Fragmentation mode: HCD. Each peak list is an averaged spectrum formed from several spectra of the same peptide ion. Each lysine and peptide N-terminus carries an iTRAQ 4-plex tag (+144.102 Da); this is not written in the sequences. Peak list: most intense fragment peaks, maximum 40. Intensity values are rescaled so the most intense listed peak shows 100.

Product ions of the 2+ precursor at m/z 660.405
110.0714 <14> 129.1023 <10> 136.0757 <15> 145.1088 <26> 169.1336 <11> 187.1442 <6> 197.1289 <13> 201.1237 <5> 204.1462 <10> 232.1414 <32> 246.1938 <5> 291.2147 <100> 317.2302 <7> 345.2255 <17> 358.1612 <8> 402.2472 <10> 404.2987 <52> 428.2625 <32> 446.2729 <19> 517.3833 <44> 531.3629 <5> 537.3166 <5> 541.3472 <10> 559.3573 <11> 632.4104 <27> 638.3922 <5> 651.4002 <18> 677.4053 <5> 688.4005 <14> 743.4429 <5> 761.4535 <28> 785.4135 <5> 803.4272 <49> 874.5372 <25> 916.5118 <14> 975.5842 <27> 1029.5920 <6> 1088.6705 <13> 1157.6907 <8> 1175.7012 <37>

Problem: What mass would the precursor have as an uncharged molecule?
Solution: The calculation (m/z − 1.00728) × 2 returns 1318.795 Da.

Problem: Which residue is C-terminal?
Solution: K, lysine.

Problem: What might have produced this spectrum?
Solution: SLTLEDIIK
Reliability: confident
Other possibilities: none found

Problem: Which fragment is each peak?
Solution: 145.11 -> intact tag, 204.15 -> a1, 232.14 -> b1, 291.21 -> y1, 317.23 -> a2, 345.23 -> b2, 358.16 -> internal-LED, 404.30 -> y2, 428.26 -> b3-H2O, 446.27 -> b3, 517.38 -> y3, 531.36 -> a4, 541.35 -> b4-H2O, 559.36 -> b4, 632.41 -> y4, 651.40 -> p-H2O(2+), 688.40 -> b5, 743.44 -> y5-H2O, 761.45 -> y5, 785.41 -> b6-H2O, 803.43 -> b6, 874.54 -> y6, 916.51 -> b7, 975.58 -> y7, 1029.59 -> b8, 1088.67 -> y8

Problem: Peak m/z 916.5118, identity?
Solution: The peak at m/z 916.5118 comes from b7, that is, the first 7 residues (SLTLEDI), charge 1+.

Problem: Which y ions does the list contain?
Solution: y1, y2, y3, y4, y5, y6, y7 and y8.

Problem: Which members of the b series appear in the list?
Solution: b1, b2, b3, b4, b5, b6, b7 and b8.